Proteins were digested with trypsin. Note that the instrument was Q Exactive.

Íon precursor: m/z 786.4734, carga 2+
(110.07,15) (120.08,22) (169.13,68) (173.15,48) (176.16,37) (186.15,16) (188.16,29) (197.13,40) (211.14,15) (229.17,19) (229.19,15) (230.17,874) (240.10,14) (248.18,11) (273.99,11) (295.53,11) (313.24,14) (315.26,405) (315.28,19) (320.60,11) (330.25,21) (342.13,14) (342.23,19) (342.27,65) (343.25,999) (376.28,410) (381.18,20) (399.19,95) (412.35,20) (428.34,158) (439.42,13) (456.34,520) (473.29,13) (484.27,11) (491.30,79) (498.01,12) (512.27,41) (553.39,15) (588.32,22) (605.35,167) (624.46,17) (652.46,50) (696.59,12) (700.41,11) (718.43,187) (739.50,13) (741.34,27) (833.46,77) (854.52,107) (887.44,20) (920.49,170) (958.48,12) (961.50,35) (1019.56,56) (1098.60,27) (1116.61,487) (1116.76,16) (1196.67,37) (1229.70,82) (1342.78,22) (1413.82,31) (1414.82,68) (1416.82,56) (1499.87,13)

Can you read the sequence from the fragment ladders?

Precursor m/z 786.4734 at 2+ works out to 1570.932 Da neutral mass.

y ladder from the C-terminus, baseline water + proton = 19.018:
y1 376.28: +357.26 = K(+229.16)
y2 491.30: +115.02 = D
y3 605.35: +114.05 = N
y4 718.43: +113.08 = L/I
y5 833.46: +115.03 = D
y6 920.49: +87.03 = S
y7 1019.56: +99.07 = V
y8 1116.61: +97.05 = P
y9 1229.70: +113.09 = L/I
Whole peptide (MH+) minus the last y ion: 342.24 = L/I with the terminal +229.16

For the b series, read from the N-terminus and start from a proton (1.007):
b1 343.25: +342.24 = L/I with the terminal +229.16
b2 456.34: +113.09 = L/I
b3 553.39: +97.05 = P
b4 652.46: +99.07 = V
b5 739.50: +87.04 = S
b6 854.52: +115.02 = D
b(n) 1196.67: +342.15 = residues not identified by this step
Whole peptide (MH+, less water) minus the last b ion: 357.26 = K(+229.16)

Matched peptide: (+229.16)-LIPVSDINDK(+229.16). Calculated mass: 1570.934 Da. The mass differences alone cannot distinguish L from I.

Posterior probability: 99%
Identified fragments:
169.13 → int PV-CO
197.13 → int PV
211.14 → int IP
230.17 → whole tag
315.26 → a(1)
343.25 → b(1)
376.28 → y(1)
399.19 → int PVSD
428.34 → a(2)
456.34 → b(2)
473.29 → y(2)-H2O
491.30 → y(2)
512.27 → int PVSDI
553.39 → b(3)
588.32 → y(3)-NH3
605.35 → y(3)
624.46 → a(4)
652.46 → b(4)
718.43 → y(4)
739.50 → b(5)
833.46 → y(5)
854.52 → b(6)
920.49 → y(6)
1019.56 → y(7)
1098.60 → y(8)-H2O
1116.61 → y(8)
1196.67 → b(9)
1229.70 → y(9)